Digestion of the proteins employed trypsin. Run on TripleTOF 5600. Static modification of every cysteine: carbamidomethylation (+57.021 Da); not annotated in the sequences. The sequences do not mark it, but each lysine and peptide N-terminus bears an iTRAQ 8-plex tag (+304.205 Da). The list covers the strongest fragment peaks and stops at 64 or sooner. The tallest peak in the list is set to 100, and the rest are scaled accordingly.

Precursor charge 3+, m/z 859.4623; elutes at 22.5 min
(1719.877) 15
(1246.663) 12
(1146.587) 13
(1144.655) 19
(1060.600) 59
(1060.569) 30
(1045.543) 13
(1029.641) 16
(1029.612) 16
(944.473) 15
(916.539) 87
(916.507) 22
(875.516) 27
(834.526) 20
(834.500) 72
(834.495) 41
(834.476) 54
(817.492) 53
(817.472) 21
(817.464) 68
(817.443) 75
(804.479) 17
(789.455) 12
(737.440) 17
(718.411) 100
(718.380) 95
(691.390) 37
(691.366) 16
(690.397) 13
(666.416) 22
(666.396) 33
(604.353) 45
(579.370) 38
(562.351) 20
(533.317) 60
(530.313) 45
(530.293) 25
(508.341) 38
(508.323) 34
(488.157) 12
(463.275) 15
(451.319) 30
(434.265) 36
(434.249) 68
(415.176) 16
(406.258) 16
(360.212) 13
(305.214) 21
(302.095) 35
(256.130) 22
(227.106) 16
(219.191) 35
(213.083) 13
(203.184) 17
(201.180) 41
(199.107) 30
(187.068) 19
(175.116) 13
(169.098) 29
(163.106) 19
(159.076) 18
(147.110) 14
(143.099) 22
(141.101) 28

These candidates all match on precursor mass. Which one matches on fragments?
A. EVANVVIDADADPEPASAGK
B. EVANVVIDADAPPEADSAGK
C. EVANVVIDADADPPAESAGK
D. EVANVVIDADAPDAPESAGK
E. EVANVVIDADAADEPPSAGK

A, i.e. EVANVVIDADADPEPASAGK.

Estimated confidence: 99%
Fragment ions:
m/z 451.319: y1
m/z 508.341: y2
m/z 579.370: y3
m/z 666.416: y4
m/z 737.440: y5
m/z 834.500: y6
m/z 1060.600: y8
m/z 1246.663: y10
m/z 434.249: b1
m/z 533.317: b2
m/z 604.353: b3
m/z 718.411: b4
m/z 817.472: b5
m/z 916.539: b6
m/z 1029.612: b7
m/z 1144.655: b8
m/z 562.351: y3-NH3
m/z 406.258: a1
m/z 256.130: int PAS
m/z 305.214: whole tag